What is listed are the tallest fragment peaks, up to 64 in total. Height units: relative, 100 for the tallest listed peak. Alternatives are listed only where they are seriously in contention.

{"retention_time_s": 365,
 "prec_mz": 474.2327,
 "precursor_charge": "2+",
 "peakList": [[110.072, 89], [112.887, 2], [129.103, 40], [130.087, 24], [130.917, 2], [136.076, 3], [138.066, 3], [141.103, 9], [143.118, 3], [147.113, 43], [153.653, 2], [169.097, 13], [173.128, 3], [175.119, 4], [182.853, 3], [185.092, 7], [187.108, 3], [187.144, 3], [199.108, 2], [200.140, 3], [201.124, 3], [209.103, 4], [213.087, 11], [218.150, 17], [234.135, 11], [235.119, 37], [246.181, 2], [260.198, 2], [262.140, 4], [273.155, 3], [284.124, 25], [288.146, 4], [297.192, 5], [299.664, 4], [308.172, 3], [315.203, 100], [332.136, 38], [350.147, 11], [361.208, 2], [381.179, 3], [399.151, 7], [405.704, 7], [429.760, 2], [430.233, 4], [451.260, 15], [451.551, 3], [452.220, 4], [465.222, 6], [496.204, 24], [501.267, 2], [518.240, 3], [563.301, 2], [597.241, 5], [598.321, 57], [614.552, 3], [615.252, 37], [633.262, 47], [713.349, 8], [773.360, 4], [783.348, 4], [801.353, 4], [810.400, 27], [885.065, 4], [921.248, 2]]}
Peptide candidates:
  HPDPADPAK (99%)
Calculated monoisotopic mass: 946.4508 Da; Mass error: +0.0 ppm
Assignments: 110.072 [imm(H)], 129.103 [y1-H2O], 130.087 [y1-NH3], 141.103 [int. PA-CO], 147.113 [y1], 169.097 [int. PA], 185.092 [int. PD-CO], 200.140 [y2-H2O], 201.124 [y2-NH3], 213.087 [int. PD], 218.150 [y2], 235.119 [b2], 284.124 [int. DPA], 297.192 [y3-H2O], 299.664 [y6++], 315.203 [y3], 332.136 [b3-H2O], 350.147 [b3], 381.179 [int. PDPA], 399.151 [int. DPAD], 405.704 [y8++], 430.233 [y4], 496.204 [int. PDPAD], 501.267 [y5], 518.240 [b5], 598.321 [y6], 615.252 [b6-H2O], 633.262 [b6], 713.349 [y7], 773.360 [a8], 783.348 [b8-H2O], 801.353 [b8], 810.400 [y8]

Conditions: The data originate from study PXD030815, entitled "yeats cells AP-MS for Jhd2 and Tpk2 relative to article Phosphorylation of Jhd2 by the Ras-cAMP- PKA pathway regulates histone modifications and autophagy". The sample was taken from Saccharomyces cerevisiae. Sample details: material: affinity-purified protein complexes from cell lysate; medium: YPD rich medium; time: grown to OD600 1.0; extract: anti-FLAG or IgG bead affinity purification, on-bead trypsin digest. For digestion, trypsin was used. Precursors were fragmented using HCD; instrument: Q Exactive HF.